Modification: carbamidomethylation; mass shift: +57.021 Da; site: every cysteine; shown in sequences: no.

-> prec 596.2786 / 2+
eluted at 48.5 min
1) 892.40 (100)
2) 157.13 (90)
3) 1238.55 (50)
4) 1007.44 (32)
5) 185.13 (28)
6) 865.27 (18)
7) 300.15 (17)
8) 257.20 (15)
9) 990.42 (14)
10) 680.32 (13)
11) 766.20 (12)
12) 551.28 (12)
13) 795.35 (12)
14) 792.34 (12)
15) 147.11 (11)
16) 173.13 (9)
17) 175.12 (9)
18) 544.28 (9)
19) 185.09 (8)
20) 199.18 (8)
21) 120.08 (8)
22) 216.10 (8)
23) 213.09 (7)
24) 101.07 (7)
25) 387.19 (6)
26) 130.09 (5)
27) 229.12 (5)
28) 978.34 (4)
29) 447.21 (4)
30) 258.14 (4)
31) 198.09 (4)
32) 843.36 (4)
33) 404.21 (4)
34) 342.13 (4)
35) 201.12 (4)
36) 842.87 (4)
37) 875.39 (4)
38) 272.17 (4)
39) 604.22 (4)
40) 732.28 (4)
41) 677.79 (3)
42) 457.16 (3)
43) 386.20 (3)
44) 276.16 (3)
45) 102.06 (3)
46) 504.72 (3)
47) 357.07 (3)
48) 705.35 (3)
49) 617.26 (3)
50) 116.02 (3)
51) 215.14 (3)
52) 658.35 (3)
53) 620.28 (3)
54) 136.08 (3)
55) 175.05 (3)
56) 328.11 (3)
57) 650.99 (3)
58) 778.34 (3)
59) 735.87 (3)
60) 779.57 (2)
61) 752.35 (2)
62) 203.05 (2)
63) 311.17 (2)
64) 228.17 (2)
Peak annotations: 147.11 -> y1 +K, 276.16 -> y2 +E, 404.21 -> y3 +Q, 551.28 -> y4 +F, 680.32 -> y5 +E, 795.35 -> y6 +D, 892.40 -> y7 +P, 1007.44 -> y8 +D, 185.13 -> b2 +AI, 300.15 -> b3 +D, 130.09 -> y1-NH3, 258.14 -> y2-H2O, 386.20 -> y3-H2O, 387.19 -> y3-NH3, 157.13 -> a2, 185.09 -> internal DP-CO, 201.12 -> internal ID-CO, 213.09 -> internal DP, 229.12 -> internal ID, 328.11 -> internal DPD, 342.13 -> internal PDE, 617.26 -> internal PDEFQ, 101.07 -> immonium Q, 102.06 -> immonium E, 120.08 -> immonium F
Likeliest peptide: AIDPDEFQEK
Confidence in the match: near certain, 99%
Chemical formula: C52H78N12O20; Theoretical neutral mass: 1190.5455 Da; Intensity explained: 61%; Bond coverage: 8 of 9; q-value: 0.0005; Species: Drosophila melanogaster; Measured neutral mass: 1190.543 Da

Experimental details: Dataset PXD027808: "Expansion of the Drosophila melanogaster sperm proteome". organism=Drosophila melanogaster. Recorded for this sample: strain: w1118; material: sperm from seminal vesicles; time: 7 days old; medium: cornmeal medium. Digested with trypsin. What were the spectra measured on? Q Exactive.